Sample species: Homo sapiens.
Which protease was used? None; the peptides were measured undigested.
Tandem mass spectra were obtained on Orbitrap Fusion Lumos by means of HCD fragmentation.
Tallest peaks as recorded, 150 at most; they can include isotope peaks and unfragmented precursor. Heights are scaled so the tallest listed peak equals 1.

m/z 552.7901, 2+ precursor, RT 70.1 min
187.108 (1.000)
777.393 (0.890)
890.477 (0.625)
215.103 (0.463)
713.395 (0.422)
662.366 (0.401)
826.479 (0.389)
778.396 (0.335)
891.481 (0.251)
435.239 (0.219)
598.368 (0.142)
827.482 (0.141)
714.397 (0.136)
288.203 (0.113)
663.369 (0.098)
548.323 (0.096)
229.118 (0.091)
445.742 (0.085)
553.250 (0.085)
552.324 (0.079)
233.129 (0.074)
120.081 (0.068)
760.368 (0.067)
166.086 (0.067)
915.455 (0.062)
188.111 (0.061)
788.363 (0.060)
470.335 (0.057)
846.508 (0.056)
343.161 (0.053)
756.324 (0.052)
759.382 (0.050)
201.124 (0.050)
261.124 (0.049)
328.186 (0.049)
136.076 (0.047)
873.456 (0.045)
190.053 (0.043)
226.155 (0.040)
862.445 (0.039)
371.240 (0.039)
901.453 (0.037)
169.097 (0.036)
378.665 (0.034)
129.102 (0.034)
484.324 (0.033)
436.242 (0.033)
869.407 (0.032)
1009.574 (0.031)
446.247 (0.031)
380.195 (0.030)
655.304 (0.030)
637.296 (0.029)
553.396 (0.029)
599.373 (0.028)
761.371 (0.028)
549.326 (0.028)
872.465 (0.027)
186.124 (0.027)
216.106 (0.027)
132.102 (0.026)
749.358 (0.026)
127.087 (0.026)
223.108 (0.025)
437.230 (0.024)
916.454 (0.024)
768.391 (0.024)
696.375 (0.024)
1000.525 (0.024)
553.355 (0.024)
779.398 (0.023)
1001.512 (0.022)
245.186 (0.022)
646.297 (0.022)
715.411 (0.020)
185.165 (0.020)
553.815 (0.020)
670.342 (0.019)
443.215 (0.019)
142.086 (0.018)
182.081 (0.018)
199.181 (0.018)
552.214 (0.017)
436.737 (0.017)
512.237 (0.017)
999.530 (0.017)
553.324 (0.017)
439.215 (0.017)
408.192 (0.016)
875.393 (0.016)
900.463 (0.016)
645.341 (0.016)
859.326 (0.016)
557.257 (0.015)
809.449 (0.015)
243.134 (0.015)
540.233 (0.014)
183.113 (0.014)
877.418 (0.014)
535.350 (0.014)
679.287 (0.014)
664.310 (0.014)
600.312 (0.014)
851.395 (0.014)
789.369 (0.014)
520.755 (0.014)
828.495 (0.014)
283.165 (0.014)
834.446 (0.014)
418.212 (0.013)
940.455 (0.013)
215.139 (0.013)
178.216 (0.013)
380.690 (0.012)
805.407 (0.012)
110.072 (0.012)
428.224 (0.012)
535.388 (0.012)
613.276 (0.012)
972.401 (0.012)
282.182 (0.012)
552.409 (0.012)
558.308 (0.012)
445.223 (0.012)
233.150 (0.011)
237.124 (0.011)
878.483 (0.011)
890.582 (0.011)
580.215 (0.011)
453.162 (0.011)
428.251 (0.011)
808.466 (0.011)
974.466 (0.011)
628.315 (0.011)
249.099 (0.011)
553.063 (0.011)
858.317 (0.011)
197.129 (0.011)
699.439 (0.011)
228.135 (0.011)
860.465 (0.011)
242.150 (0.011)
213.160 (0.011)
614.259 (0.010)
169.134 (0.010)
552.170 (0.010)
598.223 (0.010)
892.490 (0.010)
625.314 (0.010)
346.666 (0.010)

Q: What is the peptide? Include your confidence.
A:
* DVIDNIM[Oxidation]RL: 0.99

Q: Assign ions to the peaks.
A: 132.10 [y1] | 288.20 [y2] | 435.24 [y3] | 548.32 [y4] | 662.37 [y5] | 777.39 [y6] | 890.48 [y7] | 445.74 [y7^2] | 215.10 [b2] | 328.19 [b3] | 443.22 [b4] | 557.26 [b5] | 670.34 [b6] | 371.24 [y3-CH4SO] | 418.21 [y3-NH3] | 484.32 [y4-CH4SO] | 598.37 [y5-CH4SO] | 645.34 [y5-NH3] | 713.40 [y6-CH4SO] | 759.38 [y6-H2O] | 760.37 [y6-NH3] | 380.20 [y6-H2O^2] | 380.69 [y6-NH3^2] | 826.48 [y7-CH4SO] | 872.47 [y7-H2O] | 873.46 [y7-NH3] | 436.74 [y7-H2O^2] | 437.23 [y7-NH3^2] | 540.23 [b5-NH3] | 187.11 [a2] | 185.17 [VI-CO internal] | 201.12 [ID-CO internal] | 213.16 [VI internal] | 228.14 [NI internal] | 229.12 [ID internal] | 343.16 [IDN internal] | 188.11 [a2 isotope] | 216.11 [b2 isotope] | 436.24 [y3 isotope] | 446.25 [y7^2 isotope] | 549.33 [y4 isotope] | 599.37 [y5-CH4SO isotope] | 663.37 [y5 isotope] | 714.40 [y6-CH4SO isotope] | 761.37 [y6-NH3 isotope] | 778.40 [y6 isotope] | 779.40 [y6 2nd isotope] | 827.48 [y7-CH4SO isotope] | 891.48 [y7 isotope] | 892.49 [y7 2nd isotope]